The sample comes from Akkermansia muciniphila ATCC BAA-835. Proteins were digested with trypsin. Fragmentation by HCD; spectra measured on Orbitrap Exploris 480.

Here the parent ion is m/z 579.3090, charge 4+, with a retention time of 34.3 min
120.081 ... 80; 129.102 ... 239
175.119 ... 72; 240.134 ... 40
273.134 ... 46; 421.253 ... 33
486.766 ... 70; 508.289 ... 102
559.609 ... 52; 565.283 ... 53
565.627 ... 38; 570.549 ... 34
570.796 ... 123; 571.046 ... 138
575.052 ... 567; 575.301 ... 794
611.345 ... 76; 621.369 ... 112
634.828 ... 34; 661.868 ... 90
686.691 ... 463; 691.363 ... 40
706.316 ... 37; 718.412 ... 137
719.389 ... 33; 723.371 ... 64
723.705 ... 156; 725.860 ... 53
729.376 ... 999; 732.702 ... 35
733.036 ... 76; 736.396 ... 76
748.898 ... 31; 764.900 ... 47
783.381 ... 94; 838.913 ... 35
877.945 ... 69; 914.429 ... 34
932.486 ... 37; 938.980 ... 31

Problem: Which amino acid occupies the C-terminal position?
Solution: Arginine (R)

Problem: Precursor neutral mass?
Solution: Evaluating 4 × (m/z − 1.00728) gives 2313.207 Da.

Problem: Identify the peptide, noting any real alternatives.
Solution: KQFRPEFLNRFDDISVFR [99%]

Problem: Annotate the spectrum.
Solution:
120.08 → b2-18^2
175.12 → y1
240.13 → b2-17
421.25 → y3
508.29 → y4
565.28 → b13^3
575.05 → prec-17^4
575.30 → prec-17^4 M+1
621.37 → y5
634.83 → y10^2
686.69 → y16^3
691.36 → y11^2
729.38 → y17^3
736.40 → y6
764.90 → y12^2
838.91 → b13-17^2
877.95 → y14^2
938.98 → b15-17^2

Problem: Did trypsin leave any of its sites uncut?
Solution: Missed cleavages: 2; C-terminal to K1 and R10.

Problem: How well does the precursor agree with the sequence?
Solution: Error +2.2 ppm vs. calculated m/z 579.3077.

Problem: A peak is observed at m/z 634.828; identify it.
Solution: You are looking at y10^2 at m/z 634.828, which corresponds to the last 10 residues (NRFDDISVFR), charge 2+.